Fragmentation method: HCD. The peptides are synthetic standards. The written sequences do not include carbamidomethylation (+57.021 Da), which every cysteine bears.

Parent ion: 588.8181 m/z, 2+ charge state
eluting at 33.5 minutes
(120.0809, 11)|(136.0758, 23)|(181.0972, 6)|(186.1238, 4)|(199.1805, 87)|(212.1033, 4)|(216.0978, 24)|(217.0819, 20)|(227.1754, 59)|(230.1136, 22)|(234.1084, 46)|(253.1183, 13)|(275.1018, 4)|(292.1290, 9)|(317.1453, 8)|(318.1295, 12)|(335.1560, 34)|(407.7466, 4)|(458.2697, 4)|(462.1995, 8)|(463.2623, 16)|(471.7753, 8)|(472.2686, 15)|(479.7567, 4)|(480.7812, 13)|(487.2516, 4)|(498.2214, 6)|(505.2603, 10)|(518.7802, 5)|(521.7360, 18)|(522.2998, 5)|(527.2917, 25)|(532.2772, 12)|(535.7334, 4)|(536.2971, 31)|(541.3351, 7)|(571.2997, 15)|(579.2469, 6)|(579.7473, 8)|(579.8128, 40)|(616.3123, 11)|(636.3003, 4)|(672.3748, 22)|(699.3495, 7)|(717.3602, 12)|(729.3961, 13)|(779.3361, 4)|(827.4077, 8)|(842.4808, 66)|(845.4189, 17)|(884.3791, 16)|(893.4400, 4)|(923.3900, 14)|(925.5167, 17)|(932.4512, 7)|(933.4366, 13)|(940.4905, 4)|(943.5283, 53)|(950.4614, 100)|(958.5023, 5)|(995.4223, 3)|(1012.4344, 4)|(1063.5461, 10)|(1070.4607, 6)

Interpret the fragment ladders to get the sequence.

Neutral precursor mass: 1175.622 Da, from m/z 588.8181 at charge 2+.

y series | from C-terminus | start H2O + H+ (19.018):
y2 234.1084: +215.0906 = a mass that would fit N + T, or Q + S
y3 335.1560: +101.0476 = T
y5 505.2603: +170.1043 = a mass that would fit A + V, or G + L/I
y6 636.3003: +131.0400 = M
y8 893.4400: +257.1397 = a mass that would fit E + K, or R + T
y9 950.4614: +57.0214 = G
y10 1063.5461: +113.0847 = L/I
The whole peptide (MH+) lies 113.08 above the last y ion, matching L/I

With a proton (1.007) as the starting point, the b ladder from the N-terminus reads:
b2 227.1754: +226.1681 = a mass that would fit L/I + L/I
b 541.3351: +314.1597 = a mass that would fit K + W
b 672.3748: +131.0397 = M
b 729.3961: +57.0213 = G
b 842.4808: +113.0847 = L/I
b 943.5283: +101.0475 = T
Interval from the last b ion to the full peptide (MH+ less H2O): 215.09 = a mass that would fit N + T, or Q + S

So far the sequence reads LLG[257.1397 Da]MGLT[215.0906 Da], with masses in place of the unread parts. Each L may be isoleucine.

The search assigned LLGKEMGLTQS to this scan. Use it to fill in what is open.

257.1397 = KE (calculated 257.138)
215.0906 = QS (calculated 215.091)
Calculated mass 1175.622 Da; observed 1175.622 Da.

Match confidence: 99%
Peaks accounted for: int. GK = 186.1238 | a2 = 199.1805 | int. TQ-H2O = 212.1033 | y2-H2O = 216.0978 | y2-NH3 = 217.0819 | b2 = 227.1754 | int. TQ = 230.1136 | y2 = 234.1084 | y3-H2O = 317.1453 | y3-NH3 = 318.1295 | y3 = 335.1560 | b9-H2O^2 = 463.2623 | b9^2 = 472.2686 | y5-H2O = 487.2516 | y5 = 505.2603 | b10-H2O^2 = 527.2917 | y10^2 = 532.2772 | b10^2 = 536.2971 | b5 = 541.3351 | prec-H2O^2 = 579.8128 | y6 = 636.3003 | b6 = 672.3748 | b7 = 729.3961 | b8 = 842.4808 | y8 = 893.4400 | b9-H2O = 925.5167 | y9-H2O = 932.4512 | y9-NH3 = 933.4366 | b9 = 943.5283 | y9 = 950.4614 | y10 = 1063.5461